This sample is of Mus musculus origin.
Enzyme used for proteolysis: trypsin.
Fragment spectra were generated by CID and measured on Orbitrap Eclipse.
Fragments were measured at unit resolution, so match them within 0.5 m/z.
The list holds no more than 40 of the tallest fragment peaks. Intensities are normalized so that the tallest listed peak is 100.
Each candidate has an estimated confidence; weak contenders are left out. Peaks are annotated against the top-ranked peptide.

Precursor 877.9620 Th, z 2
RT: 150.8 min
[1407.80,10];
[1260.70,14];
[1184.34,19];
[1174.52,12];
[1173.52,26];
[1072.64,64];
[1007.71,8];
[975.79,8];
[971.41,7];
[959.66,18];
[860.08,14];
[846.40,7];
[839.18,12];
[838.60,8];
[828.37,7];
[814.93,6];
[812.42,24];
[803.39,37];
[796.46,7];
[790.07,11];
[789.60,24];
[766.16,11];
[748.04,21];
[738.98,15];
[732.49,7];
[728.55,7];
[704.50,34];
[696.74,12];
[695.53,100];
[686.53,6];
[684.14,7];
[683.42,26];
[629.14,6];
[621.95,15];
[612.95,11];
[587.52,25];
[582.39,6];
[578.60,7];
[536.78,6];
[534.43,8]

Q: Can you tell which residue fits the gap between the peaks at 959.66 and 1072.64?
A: Gap 112.98: leucine or isoleucine (L/I), residue mass 113.08.

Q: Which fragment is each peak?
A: 582.39: y5 | 683.42: y6 +T | 796.46: y7 +I | 732.49: b3 +[TMTpro]-TYY | 846.40: b4 +N | 959.66: b5 +L | 1072.64: b6 +I | 1260.70: b8 +TS | 1407.80: b9 +F | 828.37: b4-H2O | 704.50: a3

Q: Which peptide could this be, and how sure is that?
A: [TMTpro]-TYYNLITSFSEL - confident